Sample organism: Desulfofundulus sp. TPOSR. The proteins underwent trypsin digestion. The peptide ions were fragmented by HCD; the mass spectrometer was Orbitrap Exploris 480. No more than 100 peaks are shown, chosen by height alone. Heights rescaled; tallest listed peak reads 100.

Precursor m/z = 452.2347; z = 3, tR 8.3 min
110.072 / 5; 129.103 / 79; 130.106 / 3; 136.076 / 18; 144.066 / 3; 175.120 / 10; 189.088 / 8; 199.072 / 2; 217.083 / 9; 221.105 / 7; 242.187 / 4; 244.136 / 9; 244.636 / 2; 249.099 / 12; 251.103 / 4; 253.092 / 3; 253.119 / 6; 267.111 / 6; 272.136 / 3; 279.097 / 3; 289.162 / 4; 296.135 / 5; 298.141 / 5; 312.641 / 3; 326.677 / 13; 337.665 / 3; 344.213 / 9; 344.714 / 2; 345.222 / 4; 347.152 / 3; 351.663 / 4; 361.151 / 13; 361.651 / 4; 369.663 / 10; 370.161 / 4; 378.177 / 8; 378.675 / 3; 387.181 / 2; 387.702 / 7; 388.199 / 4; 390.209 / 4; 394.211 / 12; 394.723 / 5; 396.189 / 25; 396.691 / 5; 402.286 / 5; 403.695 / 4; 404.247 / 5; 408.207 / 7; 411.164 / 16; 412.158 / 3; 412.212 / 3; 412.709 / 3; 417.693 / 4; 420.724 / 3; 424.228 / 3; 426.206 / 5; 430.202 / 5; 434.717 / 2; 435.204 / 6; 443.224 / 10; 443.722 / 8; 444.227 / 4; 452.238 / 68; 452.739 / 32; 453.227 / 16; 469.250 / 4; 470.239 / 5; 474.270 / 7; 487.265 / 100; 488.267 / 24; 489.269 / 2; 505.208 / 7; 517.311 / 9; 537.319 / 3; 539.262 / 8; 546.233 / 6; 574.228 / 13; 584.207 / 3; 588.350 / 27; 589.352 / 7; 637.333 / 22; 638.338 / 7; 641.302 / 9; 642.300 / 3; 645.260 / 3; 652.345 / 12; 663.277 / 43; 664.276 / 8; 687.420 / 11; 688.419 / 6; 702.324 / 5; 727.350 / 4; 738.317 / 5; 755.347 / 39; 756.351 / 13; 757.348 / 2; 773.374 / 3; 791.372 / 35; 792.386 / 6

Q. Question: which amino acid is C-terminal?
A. Arginine, written R.

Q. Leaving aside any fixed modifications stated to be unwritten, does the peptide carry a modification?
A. No, none.

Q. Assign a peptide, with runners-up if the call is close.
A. GTRDPNNIPTNR, probability 0.99

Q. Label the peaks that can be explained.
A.
m/z 175.120: y1
m/z 244.136: y4^2
m/z 244.636: y4^2 M+1
m/z 272.136: y2-NH3
m/z 289.162: y2
m/z 312.641: b6-NH3^2
m/z 369.663: b7-NH3^2
m/z 370.161: b7-NH3^2 M+1
m/z 378.177: b7^2
m/z 378.675: b7^2 M+1
m/z 390.209: y3
m/z 426.206: b8-NH3^2
m/z 430.202: b4
m/z 434.717: b8^2
m/z 469.250: y4-H2O
m/z 470.239: y4-NH3
m/z 487.265: y4
m/z 488.267: y4 M+1
m/z 489.269: y4 M+2
m/z 637.333: int. PNNIPT
m/z 638.338: int. PNNIPT M+1
m/z 641.302: b6
m/z 642.300: b6 M+1
m/z 727.350: a7
m/z 738.317: b7-NH3
m/z 755.347: b7
m/z 756.351: b7 M+1
m/z 757.348: b7 M+2

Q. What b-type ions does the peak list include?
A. b4, b6, b7 and b8.

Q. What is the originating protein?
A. Fe-S oxidoreductase (SAMN02745219_00879, A0A1M6DAP5, Desulfofundulus thermosubterraneus), residues 71 to 82.

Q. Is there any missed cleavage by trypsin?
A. Yes, 1: after R3.

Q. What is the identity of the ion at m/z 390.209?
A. What appears at m/z 390.209 is y3, namely the last 3 residues (TNR), charge 1+.